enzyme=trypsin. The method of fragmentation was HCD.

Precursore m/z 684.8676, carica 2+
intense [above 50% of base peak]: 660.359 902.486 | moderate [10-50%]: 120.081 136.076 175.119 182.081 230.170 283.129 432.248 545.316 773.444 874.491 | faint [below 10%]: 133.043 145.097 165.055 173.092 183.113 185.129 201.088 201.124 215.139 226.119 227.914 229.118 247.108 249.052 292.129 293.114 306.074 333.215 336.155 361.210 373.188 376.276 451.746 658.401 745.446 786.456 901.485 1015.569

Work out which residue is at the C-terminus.
It is tyrosine (Y).

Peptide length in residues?
10 residues long.

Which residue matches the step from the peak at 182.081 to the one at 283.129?
For a gap of 101.048, the match is threonine (T), with residue mass 101.048.

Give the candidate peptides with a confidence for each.
[+229.1629]-MALDIEIATY
Estimated probability: 99%

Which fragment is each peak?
{"136.076": "Y immonium", "145.097": "internal-AT-28", "173.092": "internal-AT", "182.081": "y1", "185.129": "internal-AL", "201.124": "internal-LD-28", "229.118": "internal-LD", "230.170": "cleaved tag", "283.129": "y2", "333.215": "a1", "336.155": "y3-18", "361.210": "b1", "432.248": "b2", "660.359": "b4", "745.446": "a5", "773.444": "b5", "874.491": "a6", "902.486": "b6", "1015.569": "b7"}

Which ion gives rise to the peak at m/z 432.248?
Ion b2 is the peak at m/z 432.248: the first 2 residues (MA), charge 1+.

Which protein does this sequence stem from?
Vimentin (VIM, P08670), residues 391 to 400; the same sequence is also encoded elsewhere (other genes: 1).